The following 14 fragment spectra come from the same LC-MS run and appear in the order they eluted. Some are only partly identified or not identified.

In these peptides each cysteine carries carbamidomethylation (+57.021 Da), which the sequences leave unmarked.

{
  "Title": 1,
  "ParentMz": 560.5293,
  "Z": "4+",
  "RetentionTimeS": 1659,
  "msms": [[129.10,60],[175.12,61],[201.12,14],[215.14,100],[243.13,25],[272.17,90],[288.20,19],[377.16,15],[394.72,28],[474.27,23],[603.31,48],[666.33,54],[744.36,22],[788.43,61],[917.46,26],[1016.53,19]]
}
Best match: LEASGNHQKEEVEGKEGEIR
Certainty: high
Assigned peaks: 175.12 [y1] | 215.14 [a2] | 243.13 [b2] | 288.20 [y2] | 394.72 [y7 2+] | 474.27 [y4] | 603.31 [y5] | 666.33 [y18 3+] | 788.43 [y7] | 917.46 [y8] | 1016.53 [y9]

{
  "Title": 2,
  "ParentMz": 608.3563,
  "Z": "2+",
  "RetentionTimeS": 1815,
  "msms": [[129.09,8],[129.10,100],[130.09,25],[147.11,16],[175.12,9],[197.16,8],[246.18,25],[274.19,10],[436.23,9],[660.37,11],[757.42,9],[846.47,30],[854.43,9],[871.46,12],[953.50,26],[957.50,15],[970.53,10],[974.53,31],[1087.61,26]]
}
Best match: KLQSVSNNVVK
Certainty: very high
Assigned peaks: 129.10 [y1-H2O] | 130.09 [y1-NH3] | 147.11 [y1] | 246.18 [y2] | 436.23 [b8 2+] | 660.37 [y6] | 757.42 [b7] | 846.47 [y8] | 854.43 [b8-NH3] | 871.46 [b8] | 953.50 [b9-NH3] | 957.50 [y9-NH3] | 970.53 [b9] | 974.53 [y9] | 1087.61 [y10]

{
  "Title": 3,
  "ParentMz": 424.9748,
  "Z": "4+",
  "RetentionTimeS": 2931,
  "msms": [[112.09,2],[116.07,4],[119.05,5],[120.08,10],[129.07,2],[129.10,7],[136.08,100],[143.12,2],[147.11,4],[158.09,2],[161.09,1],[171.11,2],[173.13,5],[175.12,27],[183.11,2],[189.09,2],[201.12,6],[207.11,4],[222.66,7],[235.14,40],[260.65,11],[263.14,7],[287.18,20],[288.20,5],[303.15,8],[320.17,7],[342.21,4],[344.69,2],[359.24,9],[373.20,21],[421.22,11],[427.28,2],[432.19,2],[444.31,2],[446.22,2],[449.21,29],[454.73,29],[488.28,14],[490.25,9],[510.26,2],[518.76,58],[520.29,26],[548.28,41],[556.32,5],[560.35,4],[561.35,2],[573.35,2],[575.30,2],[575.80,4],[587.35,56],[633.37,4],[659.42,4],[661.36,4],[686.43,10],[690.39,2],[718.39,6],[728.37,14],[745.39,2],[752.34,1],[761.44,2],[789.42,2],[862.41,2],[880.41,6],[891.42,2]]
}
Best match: YREVIGAYGDELRR
Certainty: very high
Assigned peaks: 112.09 [imm. R-NH3] | 129.07 [internal-GA] | 136.08 [imm. Y] | 143.12 [internal-IG-CO] | 158.09 [y1-NH3] | 171.11 [internal-IG] | 175.12 [y1] | 222.66 [y3 2+] | 287.18 [y4 2+] | 303.15 [b2-NH3] | 320.17 [b2] | 344.69 [y5 2+] | 373.20 [y6 2+] | 421.22 [a3] | 427.28 [y3-NH3] | 432.19 [b3-NH3] | 444.31 [y3] | 446.22 [y7-NH3 2+] | 449.21 [b3] | 454.73 [y7 2+] | 490.25 [y8 2+] | 518.76 [y9 2+] | 520.29 [a4] | 548.28 [b4] | 556.32 [y4-NH3] | 573.35 [y4] | 575.30 [y10 2+] | 633.37 [a5] | 661.36 [b5] | 718.39 [b6] | 728.37 [y6-NH3] | 745.39 [y6] | 789.42 [b7] | 891.42 [y7-NH3]

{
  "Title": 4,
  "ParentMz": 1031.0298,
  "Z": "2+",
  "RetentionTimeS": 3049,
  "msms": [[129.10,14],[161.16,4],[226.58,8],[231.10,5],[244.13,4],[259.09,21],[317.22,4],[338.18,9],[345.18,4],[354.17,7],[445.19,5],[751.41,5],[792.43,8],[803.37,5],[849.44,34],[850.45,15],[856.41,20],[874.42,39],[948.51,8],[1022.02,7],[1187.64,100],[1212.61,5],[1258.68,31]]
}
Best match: EEISTDKAPAAVGPYSQGIK
Certainty: high
Assigned peaks: 129.10 [y1-H2O] | 231.10 [a2] | 244.13 [internal-DK] | 259.09 [b2] | 317.22 [y3] | 345.18 [internal-TDK] | 354.17 [b3-H2O] | 751.41 [y15 2+] | 792.43 [y7] | 803.37 [b7] | 849.44 [y8] | 856.41 [b8-H2O] | 874.42 [b8] | 948.51 [y9] | 1022.02 [p-H2O 2+] | 1187.64 [y12] | 1212.61 [b12] | 1258.68 [y13]

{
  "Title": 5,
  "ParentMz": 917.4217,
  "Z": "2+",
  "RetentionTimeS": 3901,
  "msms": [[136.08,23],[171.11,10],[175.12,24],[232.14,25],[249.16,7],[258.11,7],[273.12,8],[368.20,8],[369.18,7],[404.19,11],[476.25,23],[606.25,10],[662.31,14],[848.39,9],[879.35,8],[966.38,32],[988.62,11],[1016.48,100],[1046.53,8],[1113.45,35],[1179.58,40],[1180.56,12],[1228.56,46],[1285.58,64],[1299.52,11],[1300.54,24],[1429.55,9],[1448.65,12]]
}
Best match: LGTNYGPDPAWADSVDR
Certainty: very high
Assigned peaks: 136.08 [imm. Y] | 171.11 [b2] | 175.12 [y1] | 273.12 [y2-NH3] | 368.20 [b4-H2O] | 369.18 [b4-NH3] | 476.25 [y4] | 662.31 [y6] | 848.39 [y7] | 1016.48 [y9] | 1228.56 [y11] | 1285.58 [y12] | 1448.65 [y13]

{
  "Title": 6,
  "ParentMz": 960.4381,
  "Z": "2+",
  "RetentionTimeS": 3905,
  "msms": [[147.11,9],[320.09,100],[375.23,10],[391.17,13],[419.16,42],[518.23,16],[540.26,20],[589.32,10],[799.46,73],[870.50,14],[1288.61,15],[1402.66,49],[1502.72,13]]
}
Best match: DGM[Oxidation]VVNCEEAPLDVDIK
Certainty: very high
Assigned peaks: 147.11 [y1] | 320.09 [b3] | 375.23 [y3] | 391.17 [a4] | 419.16 [b4] | 518.23 [b5] | 589.32 [y5] | 799.46 [y7] | 870.50 [y8] | 1288.61 [y11] | 1402.66 [y12]

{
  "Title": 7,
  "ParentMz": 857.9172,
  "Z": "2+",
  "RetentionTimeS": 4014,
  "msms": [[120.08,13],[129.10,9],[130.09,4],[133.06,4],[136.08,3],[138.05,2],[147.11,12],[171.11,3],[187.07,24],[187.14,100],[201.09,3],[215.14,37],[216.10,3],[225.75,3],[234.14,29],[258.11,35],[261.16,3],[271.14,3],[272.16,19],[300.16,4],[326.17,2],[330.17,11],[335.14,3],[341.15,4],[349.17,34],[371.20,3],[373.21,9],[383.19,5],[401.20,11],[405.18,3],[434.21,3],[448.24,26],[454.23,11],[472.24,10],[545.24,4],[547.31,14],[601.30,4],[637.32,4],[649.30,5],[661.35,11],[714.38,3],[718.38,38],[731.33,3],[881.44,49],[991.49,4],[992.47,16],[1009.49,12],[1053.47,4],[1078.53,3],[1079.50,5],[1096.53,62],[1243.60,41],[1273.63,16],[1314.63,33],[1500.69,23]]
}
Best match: TLGEAFSQYGNVVDSK
Certainty: very high
Assigned peaks: 120.08 [imm. F] | 129.10 [y1-H2O] | 130.09 [y1-NH3] | 136.08 [imm. Y] | 147.11 [y1] | 171.11 [internal-LG] | 187.07 [internal-GE] | 187.14 [a2] | 201.09 [internal-EA] | 215.14 [b2] | 216.10 [internal-SQ] | 234.14 [y2] | 258.11 [internal-GEA] | 271.14 [internal-GNV] | 272.16 [b3] | 300.16 [internal-LGE] | 335.14 [internal-YGN] | 349.17 [y3] | 371.20 [internal-LGEA] | 373.21 [a4] | 383.19 [b4-H2O] | 401.20 [b4] | 405.18 [internal-GEAF] | 434.21 [internal-AFSQ] | 448.24 [y4] | 454.23 [b5-H2O] | 472.24 [b5] | 547.31 [y5] | 601.30 [b6-H2O] | 661.35 [y6] | 718.38 [y7] | 881.44 [y8] | 991.49 [y9-H2O] | 992.47 [y9-NH3] | 1009.49 [y9] | 1079.50 [y10-NH3] | 1096.53 [y10] | 1243.60 [y11] | 1314.63 [y12] | 1500.69 [y14]

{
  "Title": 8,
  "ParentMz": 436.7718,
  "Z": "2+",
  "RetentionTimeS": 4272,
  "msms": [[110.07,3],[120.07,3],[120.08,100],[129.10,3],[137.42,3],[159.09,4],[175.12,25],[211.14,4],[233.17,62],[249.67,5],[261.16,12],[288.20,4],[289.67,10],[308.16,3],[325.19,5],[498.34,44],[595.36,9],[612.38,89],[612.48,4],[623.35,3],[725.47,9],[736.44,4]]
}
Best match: FINPLLR
Certainty: very high
Assigned peaks: 120.08 [imm. F] | 175.12 [y1] | 211.14 [internal-PL] | 233.17 [a2] | 249.67 [y4 2+] | 261.16 [b2] | 288.20 [y2] | 325.19 [internal-INP] | 498.34 [y4] | 595.36 [y5-NH3] | 612.38 [y5] | 725.47 [y6]

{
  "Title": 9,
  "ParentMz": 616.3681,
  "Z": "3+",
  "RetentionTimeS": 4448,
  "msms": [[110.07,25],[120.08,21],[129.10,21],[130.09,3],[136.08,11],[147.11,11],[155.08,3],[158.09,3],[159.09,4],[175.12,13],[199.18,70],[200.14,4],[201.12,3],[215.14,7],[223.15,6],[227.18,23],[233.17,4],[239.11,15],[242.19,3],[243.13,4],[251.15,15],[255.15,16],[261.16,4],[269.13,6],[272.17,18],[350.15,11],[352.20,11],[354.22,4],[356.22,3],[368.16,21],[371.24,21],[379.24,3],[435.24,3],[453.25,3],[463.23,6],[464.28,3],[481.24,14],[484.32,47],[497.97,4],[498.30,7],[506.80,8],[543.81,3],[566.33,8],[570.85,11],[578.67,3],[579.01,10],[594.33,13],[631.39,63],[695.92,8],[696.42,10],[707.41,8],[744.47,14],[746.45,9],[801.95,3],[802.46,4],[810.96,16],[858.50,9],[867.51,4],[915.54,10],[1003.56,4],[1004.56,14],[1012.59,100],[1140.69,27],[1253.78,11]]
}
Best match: ILETHLKPGNLFIVPR
Certainty: very high
Assigned peaks: 110.07 [imm. H] | 120.08 [imm. F] | 155.08 [internal-PG] | 158.09 [y1-NH3] | 175.12 [y1] | 199.18 [a2] | 215.14 [internal-LE-CO] | 223.15 [internal-HL-CO] | 227.18 [b2] | 233.17 [internal-LF-CO] | 239.11 [internal-TH] | 242.19 [internal-LK] | 243.13 [internal-LE] | 251.15 [internal-HL] | 255.15 [y2-NH3] | 261.16 [internal-LF] | 269.13 [internal-PGN] | 272.17 [y2] | 350.15 [internal-ETH-H2O] | 352.20 [internal-THL] | 354.22 [y3-NH3] | 356.22 [b3] | 368.16 [internal-ETH] | 371.24 [y3] | 379.24 [internal-HLK] | 484.32 [y4] | 497.97 [y13 3+] | 506.80 [y9 2+] | 566.33 [a5] | 570.85 [y10 2+] | 578.67 [y15 3+] | 594.33 [b5] | 631.39 [y5] | 695.92 [y12 2+] | 696.42 [y12 2+ iso1] | 707.41 [b6] | 744.47 [y6] | 746.45 [y13 2+] | 801.95 [y14-H2O 2+] | 802.46 [y14-NH3 2+] | 810.96 [y14 2+] | 858.50 [y15-H2O 2+] | 867.51 [y15 2+] | 915.54 [y8] | 1012.59 [y9] | 1140.69 [y10] | 1253.78 [y11]

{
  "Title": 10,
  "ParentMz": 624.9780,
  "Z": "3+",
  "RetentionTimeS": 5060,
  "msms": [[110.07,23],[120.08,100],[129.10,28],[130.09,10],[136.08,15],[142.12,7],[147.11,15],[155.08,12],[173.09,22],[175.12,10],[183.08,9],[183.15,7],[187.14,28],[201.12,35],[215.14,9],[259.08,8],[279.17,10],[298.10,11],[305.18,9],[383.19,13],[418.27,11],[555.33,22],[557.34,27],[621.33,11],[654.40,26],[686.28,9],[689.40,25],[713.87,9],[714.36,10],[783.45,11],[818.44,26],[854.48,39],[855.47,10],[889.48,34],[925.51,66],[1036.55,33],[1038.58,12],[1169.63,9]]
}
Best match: EADIQM[Oxidation]MLAAEVHLGTK
Certainty: high
Also possible: EADIQMM[Oxidation]LAAEVHLGTK (very low)
Assigned peaks, taking the likeliest candidate: 110.07 [imm. H] | 129.10 [y1-H2O] | 130.09 [y1-NH3] | 147.11 [y1] | 173.09 [a2] | 183.08 [b2-H2O] | 201.12 [y4-NH3 2+] | 298.10 [b3-H2O] | 305.18 [y3] | 418.27 [y4] | 555.33 [y5] | 654.40 [y6] | 686.28 [b6-H2O] | 713.87 [y13-H2O 2+] | 714.36 [y13-NH3 2+] | 783.45 [y7] | 854.48 [y8] | 925.51 [y9] | 1038.58 [y10] | 1169.63 [y11]
Probable second peptide in the scan: LTFAEGIQMLK (2+, m/z 625.84): 215.14 [b2] | 689.40 [y6] | 818.44 [y7] | 889.48 [y8] | 1036.55 [y9]

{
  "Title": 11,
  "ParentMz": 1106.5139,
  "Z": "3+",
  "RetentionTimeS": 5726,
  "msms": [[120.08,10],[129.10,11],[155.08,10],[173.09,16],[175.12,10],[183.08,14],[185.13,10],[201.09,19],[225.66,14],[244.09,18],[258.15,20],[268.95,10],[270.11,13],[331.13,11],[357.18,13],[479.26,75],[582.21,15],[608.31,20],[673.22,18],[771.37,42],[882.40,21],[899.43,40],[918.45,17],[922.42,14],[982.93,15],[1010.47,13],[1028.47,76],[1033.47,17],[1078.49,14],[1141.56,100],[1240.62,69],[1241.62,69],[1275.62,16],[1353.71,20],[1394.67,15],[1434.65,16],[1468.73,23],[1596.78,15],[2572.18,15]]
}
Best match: EASDQCLQTYHFQIQDIVLEQYEGFQK
Certainty: high
Assigned peaks: 120.08 [imm. F] | 129.10 [y1-H2O] | 173.09 [a2] | 183.08 [b2-H2O] | 201.09 [b2] | 244.09 [internal-DQ] | 258.15 [y2-NH3] | 270.11 [b3-H2O] | 331.13 [internal-SDQ] | 357.18 [internal-IQD] | 479.26 [y4] | 608.31 [y5] | 673.22 [b6-H2O] | 771.37 [y6] | 882.40 [y7-NH3] | 899.43 [y7] | 982.93 [b16 2+] | 1010.47 [y8-H2O] | 1028.47 [y8] | 1141.56 [y9] | 1240.62 [y10] | 1241.62 [y10 iso1] | 1353.71 [y11] | 1468.73 [y12] | 1596.78 [y13]

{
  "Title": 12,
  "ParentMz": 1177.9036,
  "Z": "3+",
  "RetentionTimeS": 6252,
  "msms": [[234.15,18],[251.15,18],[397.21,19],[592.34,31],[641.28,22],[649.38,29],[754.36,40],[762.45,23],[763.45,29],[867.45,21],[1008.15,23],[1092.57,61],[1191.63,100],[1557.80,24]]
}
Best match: IHDLIGVNTDVPAPDMGTNAQTM[Oxidation]AWILDEYSK
Certainty: low
Also possible: IHDLIGVNTDVPAPDM[Oxidation]GTNAQTMAWILDEYSK (very low)
Assigned peaks, taking the likeliest candidate: 234.15 [y2] | 251.15 [b2] | 397.21 [y3] | 592.34 [b5] | 641.28 [y5] | 649.38 [b6] | 754.36 [y6] | 867.45 [y7] | 1557.80 [b15]

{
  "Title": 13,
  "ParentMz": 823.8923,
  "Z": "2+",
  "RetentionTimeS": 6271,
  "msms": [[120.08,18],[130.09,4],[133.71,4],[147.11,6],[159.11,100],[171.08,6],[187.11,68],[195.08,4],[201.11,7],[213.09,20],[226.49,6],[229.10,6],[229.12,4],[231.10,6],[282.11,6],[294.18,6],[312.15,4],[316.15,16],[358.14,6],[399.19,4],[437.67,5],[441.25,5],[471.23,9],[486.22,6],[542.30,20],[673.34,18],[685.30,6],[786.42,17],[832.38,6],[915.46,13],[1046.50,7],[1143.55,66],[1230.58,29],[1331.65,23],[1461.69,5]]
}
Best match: SVETSPMELMTFFK
Certainty: very high
Assigned peaks: 120.08 [imm. F] | 130.09 [y1-NH3] | 147.11 [y1] | 159.11 [a2] | 187.11 [b2] | 201.11 [internal-PM-CO] | 213.09 [internal-ET-H2O] | 229.10 [internal-PM] | 229.12 [internal-VE] | 231.10 [internal-ET] | 294.18 [y2] | 316.15 [b3] | 358.14 [internal-PME] | 399.19 [b4-H2O] | 441.25 [y3] | 471.23 [internal-PMEL] | 486.22 [b5-H2O] | 542.30 [y4] | 673.34 [y5] | 786.42 [y6] | 915.46 [y7] | 1046.50 [y8] | 1143.55 [y9] | 1230.58 [y10] | 1331.65 [y11]

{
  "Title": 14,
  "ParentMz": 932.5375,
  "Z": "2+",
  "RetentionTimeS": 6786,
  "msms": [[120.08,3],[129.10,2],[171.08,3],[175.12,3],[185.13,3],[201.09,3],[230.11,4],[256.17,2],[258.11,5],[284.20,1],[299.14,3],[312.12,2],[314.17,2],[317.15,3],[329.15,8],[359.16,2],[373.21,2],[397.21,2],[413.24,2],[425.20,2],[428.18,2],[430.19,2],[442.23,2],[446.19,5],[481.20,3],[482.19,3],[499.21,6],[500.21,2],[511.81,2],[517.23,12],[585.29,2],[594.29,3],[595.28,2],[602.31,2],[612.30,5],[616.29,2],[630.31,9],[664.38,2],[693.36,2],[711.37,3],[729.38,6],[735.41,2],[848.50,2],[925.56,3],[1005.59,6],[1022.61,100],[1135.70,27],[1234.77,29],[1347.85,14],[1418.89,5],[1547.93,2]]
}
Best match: STQEAIVLPPWVALAIR
Certainty: very high
Assigned peaks: 171.08 [b2-H2O] | 175.12 [y1] | 185.13 [internal-AI] | 201.09 [internal-EA] | 230.11 [internal-TQ] | 256.17 [internal-ALA] | 258.11 [internal-QE] | 284.20 [internal-AIV] | 299.14 [b3-H2O] | 314.17 [internal-EAI] | 317.15 [b3] | 329.15 [internal-QEA] | 359.16 [internal-TQE] | 413.24 [internal-EAIV] | 428.18 [b4-H2O] | 430.19 [internal-TQEA] | 442.23 [internal-QEAI] | 446.19 [b4] | 499.21 [b5-H2O] | 511.81 [y9 2+] | 517.23 [b5] | 602.31 [a6] | 612.30 [b6-H2O] | 630.31 [b6] | 664.38 [internal-PPWVAL] | 711.37 [b7-H2O] | 729.38 [b7] | 925.56 [y8] | 1005.59 [y9-NH3] | 1022.61 [y9] | 1135.70 [y10] | 1234.77 [y11] | 1347.85 [y12] | 1418.89 [y13] | 1547.93 [y14]

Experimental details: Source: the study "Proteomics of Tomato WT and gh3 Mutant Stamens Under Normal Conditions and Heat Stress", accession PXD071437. organism=Solanum lycopersicum. Sample details: strain: Micro-Tom; material: stamens from 10 mm floral buds. Protein digestion was performed with trypsin. Source instrument: Q Exactive.